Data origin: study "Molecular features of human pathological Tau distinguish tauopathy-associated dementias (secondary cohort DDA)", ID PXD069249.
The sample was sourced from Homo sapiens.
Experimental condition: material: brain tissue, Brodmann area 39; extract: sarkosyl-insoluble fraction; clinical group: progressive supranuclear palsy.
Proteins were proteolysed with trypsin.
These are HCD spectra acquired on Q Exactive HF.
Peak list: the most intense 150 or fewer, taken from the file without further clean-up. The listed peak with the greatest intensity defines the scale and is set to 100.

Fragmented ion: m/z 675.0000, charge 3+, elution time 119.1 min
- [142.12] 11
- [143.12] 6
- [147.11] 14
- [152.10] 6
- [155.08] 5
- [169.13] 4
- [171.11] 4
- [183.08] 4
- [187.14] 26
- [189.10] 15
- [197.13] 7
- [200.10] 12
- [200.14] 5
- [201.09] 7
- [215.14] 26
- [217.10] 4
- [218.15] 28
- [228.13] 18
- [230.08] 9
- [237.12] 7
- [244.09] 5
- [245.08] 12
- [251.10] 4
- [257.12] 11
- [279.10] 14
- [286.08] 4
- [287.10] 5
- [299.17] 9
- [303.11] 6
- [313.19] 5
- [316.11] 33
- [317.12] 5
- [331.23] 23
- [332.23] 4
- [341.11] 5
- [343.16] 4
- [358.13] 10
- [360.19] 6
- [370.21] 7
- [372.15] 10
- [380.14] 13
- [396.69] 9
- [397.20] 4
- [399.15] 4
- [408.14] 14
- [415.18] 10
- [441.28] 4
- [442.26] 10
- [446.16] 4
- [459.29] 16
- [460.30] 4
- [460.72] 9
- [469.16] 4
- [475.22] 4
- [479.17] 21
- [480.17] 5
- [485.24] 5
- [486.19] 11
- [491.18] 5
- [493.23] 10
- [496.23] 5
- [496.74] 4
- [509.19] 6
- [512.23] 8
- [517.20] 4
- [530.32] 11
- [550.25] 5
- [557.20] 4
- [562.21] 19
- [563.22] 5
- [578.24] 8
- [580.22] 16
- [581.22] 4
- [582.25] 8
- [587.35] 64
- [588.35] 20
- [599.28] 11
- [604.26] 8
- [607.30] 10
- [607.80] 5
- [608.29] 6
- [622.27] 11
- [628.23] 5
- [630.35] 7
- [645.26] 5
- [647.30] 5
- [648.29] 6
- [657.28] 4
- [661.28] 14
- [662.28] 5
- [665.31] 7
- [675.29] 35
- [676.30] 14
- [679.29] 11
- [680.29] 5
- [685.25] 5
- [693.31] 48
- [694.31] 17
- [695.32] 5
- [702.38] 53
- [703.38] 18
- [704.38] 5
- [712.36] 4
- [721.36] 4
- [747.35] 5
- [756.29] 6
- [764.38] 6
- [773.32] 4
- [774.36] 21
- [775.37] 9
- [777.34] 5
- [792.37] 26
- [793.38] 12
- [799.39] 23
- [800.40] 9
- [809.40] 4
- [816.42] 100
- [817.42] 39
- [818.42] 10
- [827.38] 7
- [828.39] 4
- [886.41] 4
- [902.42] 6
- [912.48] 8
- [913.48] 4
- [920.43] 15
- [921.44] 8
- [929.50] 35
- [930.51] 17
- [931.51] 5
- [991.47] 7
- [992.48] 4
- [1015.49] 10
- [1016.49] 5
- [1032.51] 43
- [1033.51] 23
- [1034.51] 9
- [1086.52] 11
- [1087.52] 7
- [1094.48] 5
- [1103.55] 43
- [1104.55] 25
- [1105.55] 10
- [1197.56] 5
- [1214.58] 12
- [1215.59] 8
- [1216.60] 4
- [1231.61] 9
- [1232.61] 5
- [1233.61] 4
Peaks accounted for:
147.11	y1
218.15	y2
331.23	y3
459.29	y4
530.32	y5
587.35	y6
702.38	y7
816.42	y8
929.50	y9
1032.51	y10
1103.55	y11
1231.61	y12
215.14	b2
493.23	b4
622.27	b5
693.31	b6
792.37	b7
920.43	b8
991.47	b9
1094.48	b10
200.14	y2-H2O
441.28	y4-H2O
442.26	y4-NH3
799.39	y8-NH3
912.48	y9-NH3
1015.49	y10-NH3
1086.52	y11-NH3
1214.58	y12-NH3
607.30	y12-H2O++
197.13	b2-H2O
360.19	b3-H2O
475.22	b4-H2O
604.26	b5-H2O
774.36	b7-H2O
902.42	b8-H2O
187.14	a2
665.31	a6
764.38	a7
171.11	internal AV
183.08	internal EA-H2O
200.10	internal QA
201.09	internal EA
228.13	internal VQ
230.08	internal ND
244.09	internal DGA
245.08	internal DE
251.10	internal YD-CO
257.12	internal GAQ
279.10	internal YD
287.10	internal NDG
299.17	internal AVQ
303.11	internal QAC
313.19	internal AQI
316.11	internal DEA
343.16	internal LND
358.13	internal NDGA
370.21	internal AVQA
372.15	internal DGAQ
380.14	internal TYD
408.14	internal YDE
415.18	internal DEAV
479.17	internal YDEA
509.19	internal TYDE
317.12	internal DEA M+1
332.23	y3 M+1
460.30	y4 M+1
480.17	internal YDEA M+1
588.35	y6 M+1
607.80	y12-H2O++ M+1
694.31	b6 M+1
703.38	y7 M+1
704.38	y7 M+2
775.37	b7-H2O M+1
793.38	b7 M+1
800.40	y8-NH3 M+1
817.42	y8 M+1
818.42	y8 M+2
913.48	y9-NH3 M+1
921.44	b8 M+1
930.51	y9 M+1
931.51	y9 M+2
992.48	b9 M+1
1016.49	y10-NH3 M+1
1033.51	y10 M+1
1034.51	y10 M+2
1087.52	y11-NH3 M+1
1104.55	y11 M+1
1105.55	y11 M+2
1215.59	y12-NH3 M+1
1232.61	y12 M+1
1233.61	y12 M+2
Top hit: LTYDEAVQACLNDGAQIAK, very strong
Modified residues: none; Theoretical neutral mass: 2021.9728 Da; Precursor mass error: +2.6 ppm; Intensity explained: 76%; Backbone bonds with an ion: 16 of 18; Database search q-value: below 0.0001; Protein: Hyaluronan and proteoglycan link protein 1 (HAPLN1, P10915); Residues: 270-288; Stretches of unproven order: L1-T2, Y3-D4